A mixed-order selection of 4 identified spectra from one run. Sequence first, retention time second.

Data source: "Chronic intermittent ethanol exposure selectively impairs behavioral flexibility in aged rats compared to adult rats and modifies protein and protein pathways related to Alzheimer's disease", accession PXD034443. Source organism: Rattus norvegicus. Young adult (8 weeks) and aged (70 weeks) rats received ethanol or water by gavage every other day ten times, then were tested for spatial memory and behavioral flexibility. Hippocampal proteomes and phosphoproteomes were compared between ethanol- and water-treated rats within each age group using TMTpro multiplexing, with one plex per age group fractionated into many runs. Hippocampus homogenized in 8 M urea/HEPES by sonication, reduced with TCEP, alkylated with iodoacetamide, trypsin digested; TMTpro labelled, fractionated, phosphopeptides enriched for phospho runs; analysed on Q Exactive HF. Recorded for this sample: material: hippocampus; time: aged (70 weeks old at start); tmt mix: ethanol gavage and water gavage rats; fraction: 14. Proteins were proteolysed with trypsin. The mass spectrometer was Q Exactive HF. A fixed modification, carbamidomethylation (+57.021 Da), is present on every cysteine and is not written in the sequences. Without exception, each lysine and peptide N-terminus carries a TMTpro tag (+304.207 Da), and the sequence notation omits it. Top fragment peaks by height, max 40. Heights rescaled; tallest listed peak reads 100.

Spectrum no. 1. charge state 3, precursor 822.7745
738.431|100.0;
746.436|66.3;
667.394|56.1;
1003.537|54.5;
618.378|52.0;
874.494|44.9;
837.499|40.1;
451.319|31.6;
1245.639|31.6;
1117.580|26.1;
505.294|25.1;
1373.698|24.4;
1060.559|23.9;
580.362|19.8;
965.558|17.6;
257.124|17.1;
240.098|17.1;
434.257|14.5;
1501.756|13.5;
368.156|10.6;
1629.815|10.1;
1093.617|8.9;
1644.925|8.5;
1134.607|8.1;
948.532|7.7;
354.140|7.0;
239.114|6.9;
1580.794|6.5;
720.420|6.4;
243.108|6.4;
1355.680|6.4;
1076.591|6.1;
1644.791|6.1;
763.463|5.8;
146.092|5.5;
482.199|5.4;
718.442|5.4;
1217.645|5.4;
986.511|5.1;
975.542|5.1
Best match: EALQQEGGQQQQVASEK, near certain, 99%
Interpreted peaks:
243.108: int GGQ
257.124: int QQ
434.257: b1
451.319: y1
505.294: b2
580.362: y2
618.378: b3
667.394: y3
718.442: a4
720.420: y4-H2O
738.431: y4
746.436: b4
837.499: y5
874.494: b5
948.532: y6-NH3
965.558: y6
975.542: a6
986.511: b6-NH3
1003.537: b6
1060.559: b7
1076.591: y7-NH3
1093.617: y7
1117.580: b8
1217.645: a9
1245.639: b9
1355.680: b10-H2O
1373.698: b10
1501.756: b11
1629.815: b12
RT (min): 40.7

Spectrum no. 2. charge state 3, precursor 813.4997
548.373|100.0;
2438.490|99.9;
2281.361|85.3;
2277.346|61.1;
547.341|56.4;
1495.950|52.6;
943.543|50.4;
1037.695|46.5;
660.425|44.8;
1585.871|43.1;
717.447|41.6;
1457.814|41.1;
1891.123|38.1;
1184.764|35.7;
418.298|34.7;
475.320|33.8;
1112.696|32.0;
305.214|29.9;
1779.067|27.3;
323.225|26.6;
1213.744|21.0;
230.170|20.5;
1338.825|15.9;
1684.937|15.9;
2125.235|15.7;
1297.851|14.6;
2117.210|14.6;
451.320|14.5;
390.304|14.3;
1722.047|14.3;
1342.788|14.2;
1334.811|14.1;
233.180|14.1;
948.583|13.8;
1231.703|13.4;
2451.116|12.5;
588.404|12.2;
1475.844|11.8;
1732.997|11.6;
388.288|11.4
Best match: IEIGPEPTLFGKPK, near certain, 99%
Interpreted peaks:
305.214: intact tag
390.304: a1
418.298: b1
451.320: y1
547.341: b2
548.373: y2
660.425: b3
717.447: b4
943.543: b6
948.583: int PTLFGK
1037.695: y4
1184.764: y5
1297.851: y6
1495.950: y8
1722.047: y10
1779.067: y11
1891.123: b12
2438.490: precursor
RT (min): 77.9

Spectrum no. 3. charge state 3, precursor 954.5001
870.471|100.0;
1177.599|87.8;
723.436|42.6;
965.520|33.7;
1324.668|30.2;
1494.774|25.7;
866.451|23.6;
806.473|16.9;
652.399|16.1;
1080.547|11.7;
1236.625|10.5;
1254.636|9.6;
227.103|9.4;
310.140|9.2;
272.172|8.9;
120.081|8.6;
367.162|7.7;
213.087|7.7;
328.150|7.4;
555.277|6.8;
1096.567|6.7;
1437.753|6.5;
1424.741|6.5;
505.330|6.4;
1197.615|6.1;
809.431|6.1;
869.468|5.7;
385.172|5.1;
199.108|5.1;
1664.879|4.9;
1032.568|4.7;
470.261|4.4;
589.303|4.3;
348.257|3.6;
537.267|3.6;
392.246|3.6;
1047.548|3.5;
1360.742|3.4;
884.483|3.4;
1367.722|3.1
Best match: SLFAM[Oxidation]PETGIGLFPDVGGGYFLPR, near certain, 99%
Interpreted peaks:
120.081: imm F
199.108: int PE-CO
213.087: int PD
227.103: int PE
272.172: y2
310.140: int PET-H2O
328.150: int PET
385.172: int PETG
392.246: b1
505.330: b2
555.277: int PETGIG
589.303: y11 2+
652.399: b3
723.436: b4
806.473: b5-CH4SO
809.431: y7
866.451: y8
870.471: b5
965.520: y9
1032.568: b7-CH4SO
1080.547: y10
1096.567: b7
1177.599: y11
1197.615: b8
1236.625: b9-H2O
1254.636: b9
1324.668: y12
1360.742: b11-CH4SO
1367.722: b10
1424.741: b11
1437.753: y13
1494.774: y14
1664.879: y16
RT (min): 104.0

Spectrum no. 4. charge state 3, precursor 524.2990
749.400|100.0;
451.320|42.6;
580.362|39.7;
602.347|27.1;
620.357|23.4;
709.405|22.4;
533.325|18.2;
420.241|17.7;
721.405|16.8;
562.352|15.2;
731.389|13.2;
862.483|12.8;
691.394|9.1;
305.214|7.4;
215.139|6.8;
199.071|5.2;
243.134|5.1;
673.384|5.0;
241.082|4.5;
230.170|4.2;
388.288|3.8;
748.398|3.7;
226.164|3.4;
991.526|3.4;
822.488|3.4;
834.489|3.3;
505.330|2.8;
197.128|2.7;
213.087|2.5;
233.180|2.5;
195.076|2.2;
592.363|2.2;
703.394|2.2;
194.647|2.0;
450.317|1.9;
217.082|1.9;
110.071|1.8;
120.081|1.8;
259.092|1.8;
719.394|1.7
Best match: DLSELEEK, near certain, 99%
Interpreted peaks:
199.071: int SE-H2O
215.139: int EL-CO
217.082: int SE
226.164: y1 2+
241.082: int EE-H2O
243.134: int EL
259.092: int EE
305.214: intact tag
420.241: b1
451.320: y1
505.330: a2
533.325: b2
562.352: y2-H2O
580.362: y2
592.363: a3
602.347: b3-H2O
620.357: b3
691.394: y3-H2O
709.405: y3
721.405: a4
731.389: b4-H2O
749.400: b4
822.488: y4
834.489: a5
862.483: b5
991.526: b6
RT (min): 61.2